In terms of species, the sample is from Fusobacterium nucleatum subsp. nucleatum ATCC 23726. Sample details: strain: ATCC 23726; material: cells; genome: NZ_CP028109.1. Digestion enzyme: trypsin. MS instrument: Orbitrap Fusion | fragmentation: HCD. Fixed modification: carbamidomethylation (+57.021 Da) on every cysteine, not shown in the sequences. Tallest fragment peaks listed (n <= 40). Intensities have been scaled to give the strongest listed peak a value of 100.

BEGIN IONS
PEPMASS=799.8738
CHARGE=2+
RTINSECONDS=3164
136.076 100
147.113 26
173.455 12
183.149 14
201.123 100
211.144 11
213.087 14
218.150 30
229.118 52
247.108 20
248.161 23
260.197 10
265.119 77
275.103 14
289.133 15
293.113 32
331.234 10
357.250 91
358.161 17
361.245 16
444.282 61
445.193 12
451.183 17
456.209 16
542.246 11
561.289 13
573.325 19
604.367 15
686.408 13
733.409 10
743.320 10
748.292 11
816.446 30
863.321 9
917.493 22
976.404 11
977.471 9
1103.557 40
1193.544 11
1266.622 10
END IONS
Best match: EYLDTGACKN(deam)DIKA
Confidence in the match: moderate, 80%
Lower-ranked matches: other - very low, 20%
Precursor neutral mass: 1597.733 Da
Marked peaks: 218.150 -> y2, 331.234 -> y3, 561.289 -> y5, 977.471 -> y9, 1193.544 -> y11, 293.113 -> b2, 201.123 -> y2-NH3, 275.103 -> b2-H2O, 265.119 -> a2, 136.076 -> immonium Y